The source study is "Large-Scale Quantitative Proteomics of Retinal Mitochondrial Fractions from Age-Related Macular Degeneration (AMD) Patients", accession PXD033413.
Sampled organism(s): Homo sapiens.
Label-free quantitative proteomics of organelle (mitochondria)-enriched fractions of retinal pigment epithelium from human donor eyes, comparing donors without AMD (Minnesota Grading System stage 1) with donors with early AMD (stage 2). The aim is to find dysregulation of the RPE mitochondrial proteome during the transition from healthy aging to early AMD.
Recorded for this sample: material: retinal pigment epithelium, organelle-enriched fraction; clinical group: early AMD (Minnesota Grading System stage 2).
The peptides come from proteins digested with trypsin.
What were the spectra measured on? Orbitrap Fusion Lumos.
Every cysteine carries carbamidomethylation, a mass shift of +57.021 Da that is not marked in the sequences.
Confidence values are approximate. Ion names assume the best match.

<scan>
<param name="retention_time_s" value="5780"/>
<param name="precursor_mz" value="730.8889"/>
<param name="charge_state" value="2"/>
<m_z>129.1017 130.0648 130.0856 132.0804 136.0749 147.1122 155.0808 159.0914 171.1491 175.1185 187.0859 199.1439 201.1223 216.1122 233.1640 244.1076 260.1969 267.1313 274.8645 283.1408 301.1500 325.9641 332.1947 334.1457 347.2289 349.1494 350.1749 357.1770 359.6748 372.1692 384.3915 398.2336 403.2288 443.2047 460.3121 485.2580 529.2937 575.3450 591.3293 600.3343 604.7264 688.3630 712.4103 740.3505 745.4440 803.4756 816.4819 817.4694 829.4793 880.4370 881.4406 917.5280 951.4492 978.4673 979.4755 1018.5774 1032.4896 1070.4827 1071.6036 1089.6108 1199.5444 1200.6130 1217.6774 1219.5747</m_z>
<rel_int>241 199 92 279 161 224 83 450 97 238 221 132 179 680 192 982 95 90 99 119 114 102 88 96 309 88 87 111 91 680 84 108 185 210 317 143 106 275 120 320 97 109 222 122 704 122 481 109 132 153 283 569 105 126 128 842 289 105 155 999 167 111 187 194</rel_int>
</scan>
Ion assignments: 147.1122 y1 +K; 260.1969 y2 +L; 347.2289 y3 +S; 460.3121 y4 +L; 575.3450 y5 +D; 745.4440 y7 +GL; 816.4819 y8 +A; 917.5280 y9 +T; 1018.5774 y10 +T; 1089.6108 y11 +A; 1217.6774 y12 +Q; 244.1076 b2 +GW; 372.1692 b3 +Q; 443.2047 b4 +A; 129.1017 y1-H2O; 130.0856 y1-NH3; 1071.6036 y11-H2O; 600.3343 y12-H2O^2; 216.1122 a2; 201.1223 int. LS; 283.1408 int. QAT-H2O; 301.1500 int. QAT; 357.1770 int. AGLD; 159.0914 immonium W
Peptide: GWQATTAGLDLSLK (confidence 99%)
Modifications: none
Elemental formula: C65H105N17O21
Theoretical neutral mass: 1459.7671 Da
Error: -2.6 ppm
Intensity explained: 62%
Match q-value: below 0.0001
Source protein: Scavenger receptor class A member 3 (SCARA3, Q6AZY7)
Protein positions: 194-207
Organism: Homo sapiens
Neutral mass: 1459.763 Da
Order taken from the database: G1-W2, G8-L9